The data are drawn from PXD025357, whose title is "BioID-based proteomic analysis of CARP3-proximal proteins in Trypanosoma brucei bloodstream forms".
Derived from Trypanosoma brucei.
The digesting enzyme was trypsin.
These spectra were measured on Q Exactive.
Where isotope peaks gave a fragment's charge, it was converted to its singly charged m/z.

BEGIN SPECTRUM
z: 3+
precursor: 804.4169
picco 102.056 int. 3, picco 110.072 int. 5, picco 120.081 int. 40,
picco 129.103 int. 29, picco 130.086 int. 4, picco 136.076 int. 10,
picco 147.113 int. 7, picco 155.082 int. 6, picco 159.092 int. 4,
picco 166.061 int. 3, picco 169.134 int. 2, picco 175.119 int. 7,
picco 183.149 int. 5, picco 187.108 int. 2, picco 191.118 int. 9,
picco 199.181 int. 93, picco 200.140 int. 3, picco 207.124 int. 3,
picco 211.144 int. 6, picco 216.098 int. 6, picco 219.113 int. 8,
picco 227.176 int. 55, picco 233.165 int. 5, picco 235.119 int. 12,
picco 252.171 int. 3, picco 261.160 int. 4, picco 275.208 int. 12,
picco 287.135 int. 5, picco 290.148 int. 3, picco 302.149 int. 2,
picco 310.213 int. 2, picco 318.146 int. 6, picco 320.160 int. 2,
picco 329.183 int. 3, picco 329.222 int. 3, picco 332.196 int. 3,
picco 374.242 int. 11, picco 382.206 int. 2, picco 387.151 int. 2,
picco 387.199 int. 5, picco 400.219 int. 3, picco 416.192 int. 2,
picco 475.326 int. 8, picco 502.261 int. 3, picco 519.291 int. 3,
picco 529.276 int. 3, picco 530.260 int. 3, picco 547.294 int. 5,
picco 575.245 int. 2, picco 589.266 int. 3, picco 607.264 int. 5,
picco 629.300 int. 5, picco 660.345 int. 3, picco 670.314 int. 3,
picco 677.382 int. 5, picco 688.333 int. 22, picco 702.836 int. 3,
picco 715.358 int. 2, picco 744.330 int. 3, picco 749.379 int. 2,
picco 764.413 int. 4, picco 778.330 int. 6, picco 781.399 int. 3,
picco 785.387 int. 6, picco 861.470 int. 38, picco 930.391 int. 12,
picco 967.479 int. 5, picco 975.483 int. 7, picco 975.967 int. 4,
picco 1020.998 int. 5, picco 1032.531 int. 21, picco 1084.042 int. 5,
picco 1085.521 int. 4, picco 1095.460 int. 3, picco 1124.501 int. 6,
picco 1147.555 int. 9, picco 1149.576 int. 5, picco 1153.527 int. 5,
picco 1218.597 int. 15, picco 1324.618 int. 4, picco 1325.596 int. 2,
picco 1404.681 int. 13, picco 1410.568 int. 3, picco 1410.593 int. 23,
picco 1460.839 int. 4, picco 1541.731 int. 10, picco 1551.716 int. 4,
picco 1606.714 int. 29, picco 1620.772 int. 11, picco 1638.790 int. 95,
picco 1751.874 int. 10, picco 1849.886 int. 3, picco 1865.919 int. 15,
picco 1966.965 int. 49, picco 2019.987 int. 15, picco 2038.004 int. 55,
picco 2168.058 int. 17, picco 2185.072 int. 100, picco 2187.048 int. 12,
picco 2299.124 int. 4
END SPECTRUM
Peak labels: 147.113 y1 +K; 275.208 y2 +K; 475.326 y4 +TV; 677.382 y6 +SD; 764.413 y7 +S; 861.470 y8 +P; 1032.531 y10 +GN; 1147.555 y11 +D; 1218.597 y12 +A; 1404.681 y13 +W; 702.836 y13 2+; 1541.731 y14 +H; 1638.790 y15 +P; 1751.874 y16 +L; 1865.919 y17 +N; 1966.965 y18 +T; 2185.072 y20 +FA; 1149.576 y21 2+ +L; 227.176 b2 +LL; 374.242 b3 +F; 129.103 y1-H2O; 130.086 y1-NH3; 1620.772 y15-H2O; 975.483 y18-NH3 2+; 2168.058 y20-NH3; 1084.042 y20-H2O 2+; 2019.987 b19-H2O; 199.181 a2; 183.149 internal LP-CO; 191.118 internal FA-CO; 207.124 internal PH-CO; 211.144 internal LP; 216.098 internal TN; 219.113 internal FA; 233.165 internal LF-CO; 235.119 internal PH; 261.160 internal LF; 287.135 internal ATN; 302.149 internal FAT-H2O; 320.160 internal FAT; 329.183 internal TNL; 329.222 internal TVK; 332.196 internal LFA; 387.151 internal PSSD; 400.219 internal ATNL; 607.264 internal PHWAD; 110.072 imm H; 120.081 imm F; 159.092 imm W
Leading candidate: LLFATNLPHWADGNPSSDTVKK (near certain, 99%)
Modified residues: none; Calculated mass: 2410.2281 Da; Mass error: +0.3 ppm; Matched intensity: 71%; Bond coverage: 18 of 21; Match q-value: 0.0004; Observed mass: 2410.229 Da; Order taken from the database: G13-N14, S17-D18, T19-V20